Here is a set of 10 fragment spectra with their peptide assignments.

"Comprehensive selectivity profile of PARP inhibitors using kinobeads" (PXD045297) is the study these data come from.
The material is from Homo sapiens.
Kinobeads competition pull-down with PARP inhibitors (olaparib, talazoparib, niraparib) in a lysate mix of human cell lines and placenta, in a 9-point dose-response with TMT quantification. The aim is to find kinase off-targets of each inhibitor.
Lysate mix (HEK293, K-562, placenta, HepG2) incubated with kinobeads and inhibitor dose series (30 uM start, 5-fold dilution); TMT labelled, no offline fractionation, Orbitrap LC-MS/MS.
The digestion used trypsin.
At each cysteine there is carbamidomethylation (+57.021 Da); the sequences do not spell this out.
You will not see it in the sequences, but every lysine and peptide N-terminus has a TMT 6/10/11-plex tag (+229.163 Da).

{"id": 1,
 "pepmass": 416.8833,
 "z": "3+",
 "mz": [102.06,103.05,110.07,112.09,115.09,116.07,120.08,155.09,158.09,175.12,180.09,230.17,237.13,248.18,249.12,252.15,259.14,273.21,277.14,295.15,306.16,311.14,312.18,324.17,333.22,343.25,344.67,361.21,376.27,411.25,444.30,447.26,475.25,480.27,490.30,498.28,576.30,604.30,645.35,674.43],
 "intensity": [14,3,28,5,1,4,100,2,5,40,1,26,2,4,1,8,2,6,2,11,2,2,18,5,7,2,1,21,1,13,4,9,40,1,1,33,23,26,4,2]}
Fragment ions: y1 +R at 175.12; y2 +H at 312.18; y3 +V at 411.25; y4 +S at 498.28; y5 +F at 645.35; b1 +M at 361.21; b2 +N at 475.25; b3 +E at 604.30; y1-NH3 at 158.09; y2-NH3 at 295.15; y4-H2O at 480.27; a1 at 333.22; a2 at 447.26; a3 at 576.30; int(VH) at 237.13; int(SVH-H2O) at 306.16; int(SVH) at 324.17; Imm-E at 102.06; Imm-H at 110.07; Imm-R-NH3 at 112.09; Imm-F at 120.08; tag ion at 230.17
Sequences that fit:
- MNEFSVHR, very high
Species: Homo sapiens
Residues whose order the peaks leave open: none

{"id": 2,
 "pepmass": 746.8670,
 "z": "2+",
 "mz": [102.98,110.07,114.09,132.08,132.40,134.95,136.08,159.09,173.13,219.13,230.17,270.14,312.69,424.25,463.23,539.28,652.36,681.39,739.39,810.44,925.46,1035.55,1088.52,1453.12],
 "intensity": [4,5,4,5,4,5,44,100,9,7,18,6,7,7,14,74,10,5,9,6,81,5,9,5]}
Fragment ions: y2 +SL at 219.13; b2 +GH at 424.25; b3 +D at 539.28; b4 +I at 652.36; b5 +S at 739.39; b6 +A at 810.44; b7 +D at 925.46; b7++ at 463.23; b8 +Y at 1088.52; y1-H2O at 114.09; Imm-H at 110.07; Imm-Y at 136.08; Imm-W at 159.09; tag ion at 230.17
Sequences that fit:
- GHDISADYWSL, very high
Species: Homo sapiens
Residues whose order the peaks leave open: G1-H2, S10-L11

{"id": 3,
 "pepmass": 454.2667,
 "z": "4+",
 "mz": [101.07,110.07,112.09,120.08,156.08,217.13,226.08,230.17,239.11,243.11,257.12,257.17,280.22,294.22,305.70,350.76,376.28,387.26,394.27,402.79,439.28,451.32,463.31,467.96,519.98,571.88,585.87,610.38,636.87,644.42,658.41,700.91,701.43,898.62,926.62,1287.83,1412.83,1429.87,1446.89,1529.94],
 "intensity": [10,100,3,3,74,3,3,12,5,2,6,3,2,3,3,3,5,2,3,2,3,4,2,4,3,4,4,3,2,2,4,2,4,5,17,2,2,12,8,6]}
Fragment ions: y1 +H at 156.08; y2 +T at 257.12; b1++ +K at 294.22; b2++ +L at 350.76; b3++ +S at 394.27; b7++ at 658.41; b7+++ at 439.28; b8 +N at 1429.87; b9+++ +Q at 519.98; y2-H2O at 239.11; b4-NH3 at 926.62; b6-NH3++ at 585.87; b8-NH3 at 1412.83; int(QN) at 243.11; Imm-Q at 101.07; Imm-H at 110.07; Imm-R-NH3 at 112.09; Imm-F at 120.08; tag ion at 230.17
Sequences that fit:
- KLSRPFQNQTH, very high
Residues whose order the peaks leave open: R4-Q7

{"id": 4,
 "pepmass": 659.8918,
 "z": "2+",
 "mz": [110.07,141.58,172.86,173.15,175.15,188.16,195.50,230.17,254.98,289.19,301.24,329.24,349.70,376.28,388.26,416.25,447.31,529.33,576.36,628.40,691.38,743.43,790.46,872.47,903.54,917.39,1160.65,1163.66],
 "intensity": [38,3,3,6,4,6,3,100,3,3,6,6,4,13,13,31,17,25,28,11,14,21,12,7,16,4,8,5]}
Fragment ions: y1 +K at 376.28; y2 +A at 447.31; y3 +E at 576.36; y4 +D at 691.38; y5 +V at 790.46; y6 +L at 903.54; b1 +W at 416.25; b2 +L at 529.33; b3 +V at 628.40; b4 +D at 743.43; b5 +E at 872.47; a1 at 388.26; tag ion at 230.17
Sequences that fit:
- WLVDEAK, very high
Species: Homo sapiens
Residues whose order the peaks leave open: none

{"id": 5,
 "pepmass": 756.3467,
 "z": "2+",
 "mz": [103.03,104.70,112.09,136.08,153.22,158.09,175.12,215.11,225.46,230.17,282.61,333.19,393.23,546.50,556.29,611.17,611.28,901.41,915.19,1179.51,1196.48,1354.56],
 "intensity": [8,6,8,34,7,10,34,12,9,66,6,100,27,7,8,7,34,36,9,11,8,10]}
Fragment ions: y1 +R at 175.12; y3 +TG at 333.19; y5 +YD at 611.28; b1 +Y at 393.23; b2 +Y at 556.29; b5 +ETD at 901.41; b7 +YD at 1179.51; y1-NH3 at 158.09; y2-NH3 at 215.11; Imm-R-NH3 at 112.09; Imm-Y at 136.08; tag ion at 230.17
Sequences that fit:
- YYETDYDTGR, very high
Species: Homo sapiens
Residues whose order the peaks leave open: E3-D5, Y6-D7, T8-G9

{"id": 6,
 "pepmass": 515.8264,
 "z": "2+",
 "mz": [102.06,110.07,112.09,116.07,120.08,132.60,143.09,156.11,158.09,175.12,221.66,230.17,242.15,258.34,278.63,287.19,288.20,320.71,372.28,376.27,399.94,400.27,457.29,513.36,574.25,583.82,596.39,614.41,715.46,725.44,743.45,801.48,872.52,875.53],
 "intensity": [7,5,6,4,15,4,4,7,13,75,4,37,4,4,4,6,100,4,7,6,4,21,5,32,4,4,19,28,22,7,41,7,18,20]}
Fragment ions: y1 +R at 175.12; y2 +I at 288.20; b1 +G at 287.19; b2 +L at 400.27; b3 +L at 513.36; b4 +T at 614.41; b5 +E at 743.45; y1-NH3 at 158.09; b4-H2O at 596.39; b5-H2O at 725.44; a2 at 372.28; a5 at 715.46; Imm-E at 102.06; Imm-R-NH3 at 112.09; tag ion at 230.17
Sequences that fit:
- GLLTEIR, very high
Species: Homo sapiens
Residues whose order the peaks leave open: none

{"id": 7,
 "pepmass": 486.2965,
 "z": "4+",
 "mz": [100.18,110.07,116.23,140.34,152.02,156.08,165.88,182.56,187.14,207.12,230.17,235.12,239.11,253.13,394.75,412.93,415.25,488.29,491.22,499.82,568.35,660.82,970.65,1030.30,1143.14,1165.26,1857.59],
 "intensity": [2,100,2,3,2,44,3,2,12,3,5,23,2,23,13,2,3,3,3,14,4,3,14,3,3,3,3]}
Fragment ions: y1 +H at 156.08; y2 +P at 253.13; b3++ +SNK at 394.75; b5++ +PI at 499.82; b6++ +H at 568.35; y2-H2O at 235.12; int(HT) at 239.11; Imm-H at 110.07; tag ion at 230.17
Sequences that fit:
- SNKPIHTIILNPH, high
Species: Homo sapiens
Residues whose order the peaks leave open: S1-K3, P4-I5, T7-N11

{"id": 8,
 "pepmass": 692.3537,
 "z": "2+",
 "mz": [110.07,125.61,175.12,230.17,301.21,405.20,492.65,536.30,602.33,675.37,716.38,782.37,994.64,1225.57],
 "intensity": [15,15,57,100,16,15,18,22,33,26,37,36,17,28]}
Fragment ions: y1 +R at 175.12; y6 at 782.37; b1 +A at 301.21; b4 +SVD at 602.33; b5 +N at 716.38; Imm-H at 110.07; tag ion at 230.17
Sequences that fit:
- ASVDNPHVCR, high
Species: Homo sapiens
Residues whose order the peaks leave open: S2-D4, P6-C9

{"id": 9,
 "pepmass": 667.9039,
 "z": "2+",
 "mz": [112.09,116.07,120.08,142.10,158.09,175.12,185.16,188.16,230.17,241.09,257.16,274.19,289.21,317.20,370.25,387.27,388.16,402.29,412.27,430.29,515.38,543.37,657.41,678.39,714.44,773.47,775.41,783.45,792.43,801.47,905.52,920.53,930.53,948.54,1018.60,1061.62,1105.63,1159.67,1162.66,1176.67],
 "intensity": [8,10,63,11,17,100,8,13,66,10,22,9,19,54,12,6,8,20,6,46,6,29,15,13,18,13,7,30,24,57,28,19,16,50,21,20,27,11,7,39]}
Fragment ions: y1 +R at 175.12; y2 +V at 274.19; y3 +L at 387.27; y6 +GSF at 678.39; y7 +N at 792.43; y8 +I at 905.52; y9 +L at 1018.60; b1 +S at 317.20; b2 +L at 430.29; b3 +I at 543.37; b4 +N at 657.41; b5 +G at 714.44; b6 +S at 801.47; b7 +F at 948.54; b8 +L at 1061.62; y1-NH3 at 158.09; y2-NH3 at 257.16; y3-NH3 at 370.25; y7-NH3 at 775.41; b2-H2O at 412.27; b6-H2O at 783.45; b7-H2O at 930.53; a1 at 289.21; a2 at 402.29; a3 at 515.38; a6 at 773.47; a7 at 920.53; Imm-R-NH3 at 112.09; Imm-F at 120.08; tag ion at 230.17
Sequences that fit:
- SLINGSFLVR, very high
Species: Homo sapiens
Residues whose order the peaks leave open: none

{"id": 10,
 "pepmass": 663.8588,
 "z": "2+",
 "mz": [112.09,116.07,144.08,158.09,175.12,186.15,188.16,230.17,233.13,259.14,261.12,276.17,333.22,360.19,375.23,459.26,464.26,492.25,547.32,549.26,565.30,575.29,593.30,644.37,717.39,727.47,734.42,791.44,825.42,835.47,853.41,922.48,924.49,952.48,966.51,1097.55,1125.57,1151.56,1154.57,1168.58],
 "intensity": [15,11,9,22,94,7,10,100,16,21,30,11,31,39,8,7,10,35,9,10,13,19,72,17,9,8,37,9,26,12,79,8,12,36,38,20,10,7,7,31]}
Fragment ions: y1 +R at 175.12; y2 +T at 276.17; y3 +V at 375.23; y6 +PYV at 734.42; y7 +T at 835.47; y8 +M at 966.51; b2 +MM at 492.25; b3 +T at 593.30; b5 +PY at 853.41; b6 +V at 952.48; y1-NH3 at 158.09; y2-NH3 at 259.14; y6-NH3 at 717.39; b3-H2O at 575.29; a1 at 333.22; a2 at 464.26; a3 at 565.30; a5 at 825.42; a6 at 924.49; int(PY-CO) at 233.13; int(PY) at 261.12; int(PYV) at 360.19; int(PYVV) at 459.26; Imm-R-NH3 at 112.09; tag ion at 230.17
Sequences that fit:
- MMTPYVVTR, very high
Residues whose order the peaks leave open: P4-Y5